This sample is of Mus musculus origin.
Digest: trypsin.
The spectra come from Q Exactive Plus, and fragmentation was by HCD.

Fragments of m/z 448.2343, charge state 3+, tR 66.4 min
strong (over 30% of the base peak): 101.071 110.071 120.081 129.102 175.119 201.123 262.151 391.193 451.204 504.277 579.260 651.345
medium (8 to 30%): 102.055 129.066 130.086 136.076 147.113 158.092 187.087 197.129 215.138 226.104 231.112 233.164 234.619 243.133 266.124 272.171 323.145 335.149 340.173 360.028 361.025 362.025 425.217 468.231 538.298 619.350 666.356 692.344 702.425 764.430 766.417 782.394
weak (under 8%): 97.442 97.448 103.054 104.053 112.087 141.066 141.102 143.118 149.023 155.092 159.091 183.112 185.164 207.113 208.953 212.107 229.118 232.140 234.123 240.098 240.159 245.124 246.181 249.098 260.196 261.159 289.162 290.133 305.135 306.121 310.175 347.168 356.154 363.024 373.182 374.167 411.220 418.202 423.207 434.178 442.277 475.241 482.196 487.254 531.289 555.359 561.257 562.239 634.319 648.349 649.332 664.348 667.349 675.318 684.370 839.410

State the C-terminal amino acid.
That is arginine (R).

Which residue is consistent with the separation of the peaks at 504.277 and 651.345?
Delta = 147.068; match: phenylalanine (F) (residue mass 147.068).

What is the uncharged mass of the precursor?
Result 1341.681 Da; calc: (m/z − 1.00728) × 3.

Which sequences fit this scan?
HQGQQLFIESR
Conf.: 0.99

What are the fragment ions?
* 101.071 = immonium Q
* 102.055 = immonium E
* 110.071 = immonium H
* 112.087 = immonium R-NH3
* 120.081 = immonium F
* 158.092 = y1-NH3
* 175.119 = y1
* 215.138 = int IE-CO
* 226.104 = b4^2
* 233.164 = int LF-CO
* 243.133 = int IE
* 245.124 = y2-NH3
* 249.098 = b2-NH3
* 261.159 = int LF
* 262.151 = y2
* 266.124 = b2
* 290.133 = b5^2
* 305.135 = b3-H2O
* 306.121 = b3-NH3
* 323.145 = b3
* 373.182 = y3-H2O
* 374.167 = y3-NH3
* 391.193 = y3
* 423.207 = a4
* 434.178 = b4-NH3
* 451.204 = b4
* 487.254 = y4-NH3
* 504.277 = y4
* 561.257 = b5-H2O
* 562.239 = b5-NH3
* 579.260 = b5
* 634.319 = y5-NH3
* 651.345 = y5
* 664.348 = a6
* 675.318 = b6-NH3
* 692.344 = b6
* 764.430 = y6
* 839.410 = b7

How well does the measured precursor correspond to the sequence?
The calculated m/z is 448.2336, so the error is +1.6 ppm.